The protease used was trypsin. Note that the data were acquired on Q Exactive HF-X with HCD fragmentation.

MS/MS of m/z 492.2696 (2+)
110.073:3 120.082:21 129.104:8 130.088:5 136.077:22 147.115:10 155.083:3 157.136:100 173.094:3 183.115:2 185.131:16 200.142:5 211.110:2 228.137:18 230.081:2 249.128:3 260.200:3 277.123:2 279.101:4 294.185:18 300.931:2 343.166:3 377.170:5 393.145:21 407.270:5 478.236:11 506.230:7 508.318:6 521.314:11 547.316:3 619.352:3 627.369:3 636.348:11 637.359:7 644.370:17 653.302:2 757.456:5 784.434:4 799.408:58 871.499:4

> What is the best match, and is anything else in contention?
AIYDNIFK (0.99)

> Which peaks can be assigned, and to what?
immonium F (120.082), y1-H2O+ (129.104), y1-NH3+ (130.088), immonium Y (136.077), y1+ (147.115), a2+ (157.136), b2+ (185.131), internal NI-CO (200.142), internal NI (228.137), internal DN (230.081), internal YD (279.101), y2+ (294.185), internal DNI (343.166), internal YDN (393.145), y3+ (407.270), internal IYDN (506.230), y4+ (521.314), y5+ (636.348), y6+ (799.408)

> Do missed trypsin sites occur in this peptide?
No.

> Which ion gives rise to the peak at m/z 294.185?
mz=294.185; ion=y2+; description=the last 2 residues (FK), charge 1+

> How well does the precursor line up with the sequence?
The error is +12.5 ppm, given a calculated m/z of 492.2635.

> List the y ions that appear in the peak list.
y1, y2, y3, y4, y5 and y6.